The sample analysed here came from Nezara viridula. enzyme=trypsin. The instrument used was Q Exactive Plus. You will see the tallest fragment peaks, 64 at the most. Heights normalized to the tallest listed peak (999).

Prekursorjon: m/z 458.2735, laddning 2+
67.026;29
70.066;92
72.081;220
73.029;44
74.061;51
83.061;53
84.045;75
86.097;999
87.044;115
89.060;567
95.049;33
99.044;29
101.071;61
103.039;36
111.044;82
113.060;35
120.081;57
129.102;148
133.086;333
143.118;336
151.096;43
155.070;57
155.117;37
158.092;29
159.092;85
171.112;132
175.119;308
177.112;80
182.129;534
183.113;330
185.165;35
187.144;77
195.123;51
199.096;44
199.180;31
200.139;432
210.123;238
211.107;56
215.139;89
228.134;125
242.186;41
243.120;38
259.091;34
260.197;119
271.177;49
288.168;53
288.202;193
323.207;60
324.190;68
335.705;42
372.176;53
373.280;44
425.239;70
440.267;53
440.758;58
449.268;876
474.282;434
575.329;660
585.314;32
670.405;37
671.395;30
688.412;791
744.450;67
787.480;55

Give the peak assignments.
y1: 175.119
y2: 288.202
y3: 474.282
y4: 575.329
y4^2: 288.168
y5: 688.412
y6: 787.480
b2: 228.134
y1-NH3: 158.092
y2-NH3: 271.177
y5-H2O: 670.405
y5-H2O^2: 335.705
b2-H2O: 210.123
b2-NH3: 211.107
b3-H2O: 323.207
b3-NH3: 324.190
b4-NH3: 425.239
a1: 101.071
a2: 200.139
precursor-H2O^2: 449.268
internal LT-CO: 187.144
internal LT: 215.139
imm(V): 72.081
imm(T): 74.061
imm(Q-NH3): 84.045
imm(L/I): 86.097
imm(W): 159.092

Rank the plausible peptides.
#1 QVLTWLR, 0.99

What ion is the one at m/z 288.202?
The signal at m/z 288.202 corresponds to y2, namely the last 2 residues (LR), charge 1+.

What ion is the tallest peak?
At m/z 86.097: imm(L/I), corresponding to the immonium ion of leucine or isoleucine.

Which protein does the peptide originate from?
Major facilitator superfamily (MFS) profile domain-containing protein (NEZAVI_LOCUS5129, A0A9P0E691), residues 239 to 245.